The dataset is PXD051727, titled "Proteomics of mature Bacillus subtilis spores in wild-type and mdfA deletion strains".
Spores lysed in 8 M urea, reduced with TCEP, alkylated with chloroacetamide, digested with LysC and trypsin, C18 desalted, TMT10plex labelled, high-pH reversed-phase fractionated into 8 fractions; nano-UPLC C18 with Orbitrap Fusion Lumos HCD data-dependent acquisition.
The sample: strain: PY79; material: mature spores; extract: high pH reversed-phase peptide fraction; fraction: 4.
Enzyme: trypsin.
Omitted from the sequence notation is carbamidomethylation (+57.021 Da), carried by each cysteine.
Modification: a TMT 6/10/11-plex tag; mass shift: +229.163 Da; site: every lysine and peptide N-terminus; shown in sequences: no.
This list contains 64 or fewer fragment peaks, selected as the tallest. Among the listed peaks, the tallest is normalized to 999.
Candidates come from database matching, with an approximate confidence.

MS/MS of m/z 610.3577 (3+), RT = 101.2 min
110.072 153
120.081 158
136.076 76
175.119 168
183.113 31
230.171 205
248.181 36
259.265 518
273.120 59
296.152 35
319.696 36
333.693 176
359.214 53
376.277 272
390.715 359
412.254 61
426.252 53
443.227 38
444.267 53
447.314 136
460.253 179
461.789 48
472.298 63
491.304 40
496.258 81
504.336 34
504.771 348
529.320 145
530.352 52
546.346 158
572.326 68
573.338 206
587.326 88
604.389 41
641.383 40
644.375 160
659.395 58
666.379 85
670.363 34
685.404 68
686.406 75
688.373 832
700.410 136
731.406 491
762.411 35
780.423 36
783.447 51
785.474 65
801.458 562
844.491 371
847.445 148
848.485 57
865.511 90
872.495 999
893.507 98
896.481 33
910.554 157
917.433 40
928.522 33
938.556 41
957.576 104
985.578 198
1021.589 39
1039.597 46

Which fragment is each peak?
175.119 -> y1; 460.253 -> y4; 644.375 -> y6; 731.406 -> y7; 844.491 -> y8; 957.576 -> y9; 359.214 -> b1; 472.298 -> b2; 688.373 -> b4; 801.458 -> b5; 872.495 -> b6; 985.578 -> b7; 273.120 -> y2-NH3; 443.227 -> y4-NH3; 670.363 -> b4-H2O; 783.447 -> b5-H2O; 230.171 -> tag ion

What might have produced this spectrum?
ELTDLAIISAIGIDR 99%

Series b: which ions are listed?
b1, b2, b4, b5, b6 and b7.

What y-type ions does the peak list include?
y1, y4, y6, y7, y8 and y9.

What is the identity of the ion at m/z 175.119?
Peak at m/z 175.119, assigned y1: the last residue (R), charge 1+.

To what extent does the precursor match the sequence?
By calculation the m/z is 610.3576, which means an error of +0.2 ppm.